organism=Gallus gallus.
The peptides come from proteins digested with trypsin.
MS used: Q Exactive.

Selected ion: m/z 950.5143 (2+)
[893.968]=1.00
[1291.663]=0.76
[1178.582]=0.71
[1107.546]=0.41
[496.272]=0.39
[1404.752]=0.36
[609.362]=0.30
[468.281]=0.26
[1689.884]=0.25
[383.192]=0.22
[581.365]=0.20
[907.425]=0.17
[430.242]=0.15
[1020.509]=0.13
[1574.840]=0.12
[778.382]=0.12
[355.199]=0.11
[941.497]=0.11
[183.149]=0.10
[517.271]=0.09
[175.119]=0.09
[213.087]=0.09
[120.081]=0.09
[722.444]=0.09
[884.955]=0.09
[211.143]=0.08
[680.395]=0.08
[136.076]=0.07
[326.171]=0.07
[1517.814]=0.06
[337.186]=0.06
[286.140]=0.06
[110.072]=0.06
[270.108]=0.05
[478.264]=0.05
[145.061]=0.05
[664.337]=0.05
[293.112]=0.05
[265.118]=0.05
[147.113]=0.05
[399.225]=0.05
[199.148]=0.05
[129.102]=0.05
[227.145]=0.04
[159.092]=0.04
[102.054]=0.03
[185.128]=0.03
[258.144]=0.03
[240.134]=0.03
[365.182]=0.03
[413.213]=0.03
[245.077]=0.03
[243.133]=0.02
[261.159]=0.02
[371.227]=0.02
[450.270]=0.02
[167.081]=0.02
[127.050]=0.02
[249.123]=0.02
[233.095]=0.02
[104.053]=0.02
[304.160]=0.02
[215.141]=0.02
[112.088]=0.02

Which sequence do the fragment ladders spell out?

Precursor: m/z 950.5143; charge: 2+; neutral mass: 1899.014 Da.

y series, C-terminal residue first, counted from water plus a proton (19.018):
y1 175.119: +156.101 = R
y 430.242: +255.123 = a gap, left open
y 517.271: +87.029 = S
y 664.337: +147.066 = F
y 778.382: +114.045 = N
y 907.425: +129.043 = E
y 1020.509: +113.084 = L/I
y 1107.546: +87.037 = S
y 1178.582: +71.036 = A
y 1291.663: +113.081 = L/I
y 1404.752: +113.089 = L/I
y 1574.840: +170.088 = a gap that may be A + V, or G + L/I (this step gives no order)
y 1689.884: +115.044 = tentatively D
Gap between the last y ion and the whole peptide (MH+): 210.14 = a gap that may be L/I + P (this step gives no order)

b ions in order from the N-terminus, measured from a proton (1.007):
b2 211.143: +210.136 = a gap that may be L/I + P (this step gives no order)
b3 326.171: +115.028 = tentatively D
b4 383.192: +57.021 = G
b5 496.272: +113.080 = L/I
b6 609.362: +113.090 = L/I
b7 722.444: +113.082 = L/I

What the steps support is (210.136 Da)(115.028 Da)GLLLASLENFS(255.123 Da)R; they leave the rest open. L stands for leucine or isoleucine, which have the same mass.

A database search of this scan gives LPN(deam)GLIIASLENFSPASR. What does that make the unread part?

210.136 Da is LP, whose residues add up to 210.137.
115.028 Da is N(deam), whose residues add up to 115.027.
255.123 Da is PAS, whose residues add up to 255.122.
Peptide mass: 1899.010 Da (calculated).

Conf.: very high
Peak identities: 175.119 y1, 430.242 y4, 517.271 y5, 664.337 y6, 778.382 y7, 907.425 y8, 1020.509 y9, 1107.546 y10, 1178.582 y11, 1291.663 y12, 1404.752 y13, 1517.814 y14, 1574.840 y15, 1689.884 y16, 893.968 y17²⁺, 211.143 b2, 326.171 b3, 383.192 b4, 496.272 b5, 609.362 b6, 722.444 b7, 413.213 y4-NH3, 884.955 y17-H2O²⁺, 365.182 b4-H2O, 478.264 b5-H2O, 183.149 a2, 355.199 a4, 468.281 a5, 581.365 a6, 941.497 precursor-H2O²⁺, 185.128 int IA, 213.087 int PN(deam), 243.133 int LE, 270.108 int PN(deam)G, 286.140 int N(deam)GL, 399.225 int N(deam)GLI, 102.054 imm. E, 112.088 imm. R-NH3, 120.081 imm. F